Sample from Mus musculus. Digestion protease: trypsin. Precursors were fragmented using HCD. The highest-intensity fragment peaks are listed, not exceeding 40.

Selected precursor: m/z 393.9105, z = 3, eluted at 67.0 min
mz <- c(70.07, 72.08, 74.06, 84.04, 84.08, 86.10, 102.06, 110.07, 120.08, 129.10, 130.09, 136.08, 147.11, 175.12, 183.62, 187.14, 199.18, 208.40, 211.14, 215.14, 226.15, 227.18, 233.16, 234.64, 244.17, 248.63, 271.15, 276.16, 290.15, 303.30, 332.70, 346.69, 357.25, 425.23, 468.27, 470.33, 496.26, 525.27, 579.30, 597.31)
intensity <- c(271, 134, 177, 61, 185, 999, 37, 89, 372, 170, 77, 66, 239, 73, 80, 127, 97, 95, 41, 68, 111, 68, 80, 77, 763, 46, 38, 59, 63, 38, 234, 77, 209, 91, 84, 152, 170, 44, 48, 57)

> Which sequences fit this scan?
GRGPGATLILPK
ID confidence: firm

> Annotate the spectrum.
y1 at 147.11, y1++ at 74.06, y2 at 244.17, y3 at 357.25, y4 at 470.33, b3 at 271.15, b5 at 425.23, b6 at 496.26, b6++ at 248.63, b7 at 597.31, y1-H2O at 129.10, y1-NH3 at 130.09, y2-H2O at 226.15, b7-H2O at 579.30, b7-H2O++ at 290.15, b8-H2O++ at 346.69, a6 at 468.27, int TL-CO at 187.14, int LI-CO at 199.18, int LP at 211.14, int TL at 215.14, int LI at 227.18, imm P at 70.07, imm K-NH3 at 84.08, imm L/I at 86.10

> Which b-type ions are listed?
b3, b5, b6 and b7.

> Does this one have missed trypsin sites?
missed=1; after R2.